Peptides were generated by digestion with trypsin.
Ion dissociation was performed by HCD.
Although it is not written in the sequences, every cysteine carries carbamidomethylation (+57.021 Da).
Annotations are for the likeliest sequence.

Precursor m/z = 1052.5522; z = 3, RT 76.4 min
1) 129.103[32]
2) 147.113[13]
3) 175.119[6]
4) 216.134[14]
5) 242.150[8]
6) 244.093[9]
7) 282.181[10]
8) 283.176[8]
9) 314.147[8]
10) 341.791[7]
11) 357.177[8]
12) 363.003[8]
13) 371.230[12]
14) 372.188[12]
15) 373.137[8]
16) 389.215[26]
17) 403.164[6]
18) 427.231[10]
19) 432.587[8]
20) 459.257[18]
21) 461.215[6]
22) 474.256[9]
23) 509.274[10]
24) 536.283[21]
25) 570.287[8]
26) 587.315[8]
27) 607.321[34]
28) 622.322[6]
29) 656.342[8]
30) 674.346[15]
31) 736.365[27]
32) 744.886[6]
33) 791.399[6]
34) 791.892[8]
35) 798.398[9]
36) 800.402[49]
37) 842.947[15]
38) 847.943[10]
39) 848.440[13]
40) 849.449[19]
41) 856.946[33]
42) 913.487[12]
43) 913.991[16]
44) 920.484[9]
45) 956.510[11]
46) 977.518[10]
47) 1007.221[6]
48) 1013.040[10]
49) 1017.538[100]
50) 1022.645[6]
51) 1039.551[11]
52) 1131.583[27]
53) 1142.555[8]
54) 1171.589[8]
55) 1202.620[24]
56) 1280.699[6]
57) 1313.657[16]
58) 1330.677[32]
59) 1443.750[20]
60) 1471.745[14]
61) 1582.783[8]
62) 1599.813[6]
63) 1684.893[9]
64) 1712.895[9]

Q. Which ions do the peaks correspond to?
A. y(1) = 147.113 | y(4) = 389.215 | y(5) = 536.283 | y(6) = 607.321 | y(7) = 736.365 | y(8) = 849.449 | y(9) = 920.484 | y(10) = 1017.538 | y(10)²⁺ = 509.274 | y(11) = 1131.583 | y(12) = 1202.620 | y(13) = 1330.677 | y(14) = 1443.750 | y(16) = 1684.893 | b(2) = 216.134 | b(4) = 459.257 | b(5) = 587.315 | b(6) = 674.346 | b(9) = 956.510 | b(14) = 1471.745 | b(15) = 1599.813 | b(15)²⁺ = 800.402 | b(16) = 1712.895 | b(16)²⁺ = 856.946 | b(17)²⁺ = 913.487 | b(18)²⁺ = 977.518 | b(19)²⁺ = 1013.040 | y(1)-H2O = 129.103 | y(4)-NH3 = 372.188 | y(13)-NH3 = 1313.657 | b(5)-NH3 = 570.287 | b(6)-H2O = 656.342 | b(15)-NH3 = 1582.783 | b(15)-H2O²⁺ = 791.399 | b(15)-NH3²⁺ = 791.892 | b(16)-H2O²⁺ = 847.943 | b(16)-NH3²⁺ = 848.440 | int QI = 242.150 | int DQ = 244.093 | int PAL = 282.181 | int PGK = 283.176 | int QAN = 314.147 | int DQI = 357.177 | int EDQ = 373.137 | int IQAN = 427.231 | b(17)²⁺ iso1 = 913.991

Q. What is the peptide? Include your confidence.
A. SKKDQSPGKGTLEDQIIQANPALEAFGNAK (0.99)

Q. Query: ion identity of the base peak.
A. m/z 1017.538 is y(10): the last 10 residues (PALEAFGNAK), charge 1+.

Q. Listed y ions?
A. y1, y4, y5, y6, y7, y8, y9, y10, y11, y12, y13, y14 and y16.

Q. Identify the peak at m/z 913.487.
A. Assignment for m/z 913.487: b(17)²⁺, i.e. the first 17 residues (SKKDQSPGKGTLEDQII), charge 2+.